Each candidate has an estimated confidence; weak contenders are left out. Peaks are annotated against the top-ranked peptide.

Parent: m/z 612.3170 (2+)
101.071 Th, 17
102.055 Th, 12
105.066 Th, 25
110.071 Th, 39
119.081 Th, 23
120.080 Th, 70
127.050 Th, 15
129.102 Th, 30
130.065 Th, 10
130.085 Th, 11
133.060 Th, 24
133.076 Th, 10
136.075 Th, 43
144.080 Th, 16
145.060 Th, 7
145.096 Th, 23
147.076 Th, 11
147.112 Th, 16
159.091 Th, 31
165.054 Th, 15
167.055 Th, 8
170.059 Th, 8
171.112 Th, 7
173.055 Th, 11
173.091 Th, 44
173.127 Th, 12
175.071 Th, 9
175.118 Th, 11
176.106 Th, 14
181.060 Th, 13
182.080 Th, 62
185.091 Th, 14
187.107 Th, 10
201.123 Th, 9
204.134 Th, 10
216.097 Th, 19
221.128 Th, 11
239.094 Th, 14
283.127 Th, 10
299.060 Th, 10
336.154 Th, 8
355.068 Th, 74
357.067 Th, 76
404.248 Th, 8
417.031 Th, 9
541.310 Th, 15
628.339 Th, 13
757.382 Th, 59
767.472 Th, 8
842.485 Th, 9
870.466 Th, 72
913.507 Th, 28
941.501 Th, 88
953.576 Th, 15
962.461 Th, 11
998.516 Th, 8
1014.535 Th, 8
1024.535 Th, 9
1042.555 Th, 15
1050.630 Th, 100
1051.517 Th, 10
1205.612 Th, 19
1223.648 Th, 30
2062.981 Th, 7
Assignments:
| m/z | ion |
|---|---|
| 182.080 | y1 |
| 283.127 | y2 |
| 628.339 | b5 |
| 757.382 | b6 |
| 870.466 | b7 |
| 941.501 | b8 |
| 1042.555 | b9 |
| 336.154 | y3-H2O |
| 1024.535 | b9-H2O |
| 913.507 | a8 |
| 101.071 | imm(Q) |
| 102.055 | imm(E) |
| 136.075 | imm(Y) |
Candidate sequences:
1. TRLEQEIATY (prob. 99%)
Modified residues: none | Calculated mass: 1222.6194 Da | Precursor mass error: +0.1 ppm | Intensity explained: 30% | Termini: one end was not made by the enzyme | Order not fixed by the main ion series: T1-Q5

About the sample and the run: Material from Homo sapiens was analysed. The proteins had been digested by trypsin. Instrument = Q Exactive. Note that fragments of known charge are reported as if singly charged.